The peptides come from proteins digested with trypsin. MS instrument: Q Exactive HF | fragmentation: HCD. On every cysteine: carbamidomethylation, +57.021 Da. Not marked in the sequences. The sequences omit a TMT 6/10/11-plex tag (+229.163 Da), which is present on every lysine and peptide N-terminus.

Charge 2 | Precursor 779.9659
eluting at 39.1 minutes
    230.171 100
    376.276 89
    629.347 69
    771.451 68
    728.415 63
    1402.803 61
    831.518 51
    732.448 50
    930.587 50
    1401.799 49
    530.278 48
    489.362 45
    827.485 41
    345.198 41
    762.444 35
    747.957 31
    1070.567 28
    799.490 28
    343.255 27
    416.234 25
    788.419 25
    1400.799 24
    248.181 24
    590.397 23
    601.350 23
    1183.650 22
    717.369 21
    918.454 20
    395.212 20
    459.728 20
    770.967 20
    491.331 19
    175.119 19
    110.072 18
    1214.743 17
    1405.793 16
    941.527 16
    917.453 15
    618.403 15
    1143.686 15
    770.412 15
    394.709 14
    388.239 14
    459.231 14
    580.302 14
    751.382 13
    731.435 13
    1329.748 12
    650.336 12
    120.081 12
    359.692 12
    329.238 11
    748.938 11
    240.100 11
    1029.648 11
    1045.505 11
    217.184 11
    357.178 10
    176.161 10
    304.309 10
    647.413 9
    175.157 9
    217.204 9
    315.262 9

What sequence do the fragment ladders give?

For the precursor at m/z 779.9659 in charge state 2+, the neutral mass is 1557.917 Da.

Reading the y ions from the C-terminus, with water plus a proton (19.018) as the start:
y1 376.276: +357.258 = K(+229.16)
y2 489.362: +113.086 = L/I
y3 618.403: +129.041 = E
y4 732.448: +114.045 = N
y5 831.518: +99.070 = V
y6 930.587: +99.069 = V
y7 1029.648: +99.061 = V
y8 1143.686: +114.038 = N
y9 1214.743: +71.057 = A
MH+ - last y ion: 344.18 = D with the terminal +229.16

The b ions, taken from the N-terminus, build up from a proton (1.007):
b1 345.198: +344.191 = D with the terminal +229.16
b2 416.234: +71.036 = A
b3 530.278: +114.044 = N
b4 629.347: +99.069 = V
b5 728.415: +99.068 = V
b6 827.485: +99.070 = V
b7 941.527: +114.042 = N
b8 1070.567: +129.040 = E
b9 1183.650: +113.083 = L/I
Remaining mass between the last b ion and MH+ - H2O: 357.26 = K(+229.16)

The matching sequence is DANVVVNELK, which has a calculated mass of 1557.913 Da. Note that the steps do not separate L from I.

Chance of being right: 0.99
Marked peaks:
230.171 cleaved tag
345.198 b1
357.178 internal-NEL
376.276 y1
388.239 a2
416.234 b2
489.362 y2
530.278 b3
601.350 a4
618.403 y3
629.347 b4
728.415 b5
732.448 y4
770.967 p-H2O^2
771.451 p-NH3^2
799.490 a6
827.485 b6
831.518 y5
930.587 y6
941.527 b7
1029.648 y7
1070.567 b8
1143.686 y8
1183.650 b9
1214.743 y9